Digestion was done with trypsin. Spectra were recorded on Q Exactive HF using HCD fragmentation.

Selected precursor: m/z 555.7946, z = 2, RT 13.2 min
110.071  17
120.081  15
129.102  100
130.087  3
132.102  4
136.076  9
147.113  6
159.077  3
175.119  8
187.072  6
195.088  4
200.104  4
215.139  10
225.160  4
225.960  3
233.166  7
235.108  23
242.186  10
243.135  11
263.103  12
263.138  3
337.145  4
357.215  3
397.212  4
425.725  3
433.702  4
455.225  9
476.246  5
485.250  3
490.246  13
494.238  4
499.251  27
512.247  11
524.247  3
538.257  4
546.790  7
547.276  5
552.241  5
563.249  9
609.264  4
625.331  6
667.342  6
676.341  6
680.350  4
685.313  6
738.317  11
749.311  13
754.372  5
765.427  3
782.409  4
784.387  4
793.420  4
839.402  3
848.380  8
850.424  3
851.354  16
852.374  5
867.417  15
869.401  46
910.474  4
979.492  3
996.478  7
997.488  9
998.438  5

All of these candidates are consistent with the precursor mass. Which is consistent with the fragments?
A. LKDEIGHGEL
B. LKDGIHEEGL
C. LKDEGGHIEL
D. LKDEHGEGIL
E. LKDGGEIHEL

Answer: A, LKDEIGHGEL. Series b and y, matched ions: 15 for A, 11 for B, 11 for C, 11 for D and 10 for E.

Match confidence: 99%
Peak assignments:
- 869.401: y8
- 499.251: y9^2
- 110.071: Imm-H
- 490.246: b9^2
- 512.247: y5
- 243.135: y2-H2O
- 242.186: b2
- 455.225: y4
- 997.488: y9
- 546.790: precursor-H2O^2
- 625.331: y6
- 547.276: precursor-NH3^2
- 754.372: y7
- 397.212: b7^2
- 793.420: b7
- 132.102: y1
- 494.238: y5-H2O
- 225.160: b2-NH3
- 979.492: b9
- 357.215: b3
- 425.725: b8^2
- 765.427: a7